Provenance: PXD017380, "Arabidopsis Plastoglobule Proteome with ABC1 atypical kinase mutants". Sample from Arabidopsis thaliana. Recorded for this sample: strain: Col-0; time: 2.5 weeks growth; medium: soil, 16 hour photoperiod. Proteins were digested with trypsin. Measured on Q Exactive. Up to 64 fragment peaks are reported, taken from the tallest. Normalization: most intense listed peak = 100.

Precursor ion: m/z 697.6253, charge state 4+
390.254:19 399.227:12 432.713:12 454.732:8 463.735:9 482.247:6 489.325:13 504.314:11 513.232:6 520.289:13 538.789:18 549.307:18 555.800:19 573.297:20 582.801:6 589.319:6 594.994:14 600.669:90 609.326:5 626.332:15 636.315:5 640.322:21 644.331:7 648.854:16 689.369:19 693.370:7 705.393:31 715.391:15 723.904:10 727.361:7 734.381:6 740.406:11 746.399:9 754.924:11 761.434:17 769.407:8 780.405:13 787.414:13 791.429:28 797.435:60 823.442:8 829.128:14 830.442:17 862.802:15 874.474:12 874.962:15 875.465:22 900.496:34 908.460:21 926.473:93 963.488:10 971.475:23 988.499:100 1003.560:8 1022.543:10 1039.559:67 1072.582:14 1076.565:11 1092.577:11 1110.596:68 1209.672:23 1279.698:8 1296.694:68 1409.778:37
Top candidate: NSTIDLTKDPGHVLSVAIEGNHVGSVK
P(correct): 99%
Chemical formula: C120H199N35O41; Precursor mass error: +5.7 ppm; Intensity explained: 78%; Bond coverage: 15 of 26; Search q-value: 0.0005; Species: Arabidopsis thaliana; Measured neutral mass: 2786.472 Da; Stretches of unproven order: N1-S2, D5-L6, T7-D9, P10-G11, N21-K27
Ion assignments: 988.499 b9; 926.473 y9; 600.669 y18^3; 1296.694 y13; 1110.596 y11; 1039.559 y10; 797.435 y8; 1409.778 y14; 900.496 y18^2; 705.393 y14^2; 791.429 y23^3; 971.475 b9-17; 1209.672 y12; 875.465 b17^2 13C; 640.322 b12^2; 908.460 y9-18; 555.800 y11^2; 549.307 y16^3; 830.442 b16-18^2; 648.854 y13^2; 715.391 y21^3; 874.962 b17^2; 862.802 y25^3; 829.128 y24^3; 1072.582 y21^2; 520.289 y10^2; 780.405 y8-17; 754.924 y15^2; 740.406 y7; 1092.577 y11-18; 1022.543 y10-17; 463.735 y9^2; 746.399 b14^2; 454.732 y9-18^2; 727.361 b7-18; 693.370 parent-17^4; 644.331 b6; 513.232 b5-18